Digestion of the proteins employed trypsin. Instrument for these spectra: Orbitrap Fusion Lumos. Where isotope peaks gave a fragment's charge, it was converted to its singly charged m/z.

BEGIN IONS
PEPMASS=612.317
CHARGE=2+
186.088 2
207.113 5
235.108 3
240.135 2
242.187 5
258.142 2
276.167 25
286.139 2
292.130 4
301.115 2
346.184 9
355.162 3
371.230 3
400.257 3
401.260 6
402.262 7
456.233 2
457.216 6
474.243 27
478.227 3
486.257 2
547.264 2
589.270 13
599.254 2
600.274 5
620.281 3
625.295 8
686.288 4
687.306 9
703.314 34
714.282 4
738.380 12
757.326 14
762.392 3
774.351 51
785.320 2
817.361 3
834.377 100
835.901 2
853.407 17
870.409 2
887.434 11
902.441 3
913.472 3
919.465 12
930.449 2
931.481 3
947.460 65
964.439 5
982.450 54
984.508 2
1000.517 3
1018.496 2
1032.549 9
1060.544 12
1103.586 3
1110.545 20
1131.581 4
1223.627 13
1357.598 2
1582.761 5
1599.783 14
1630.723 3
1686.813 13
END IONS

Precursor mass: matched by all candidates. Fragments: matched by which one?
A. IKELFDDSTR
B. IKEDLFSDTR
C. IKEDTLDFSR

(B)

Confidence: 0.99
Peaks accounted for:
- 982.450: y_8+
- 276.167: y_2+
- 1110.545: y_9+
- 853.407: y_7+
- 1223.627: prec+
- 738.380: y_6+
- 625.295: y_5+
- 964.439: y_8-H2O+
- 242.187: b_2+
- 371.230: b_3+
- 478.227: y_4+
- 486.257: b_4+
- 547.264: y_9-NH3++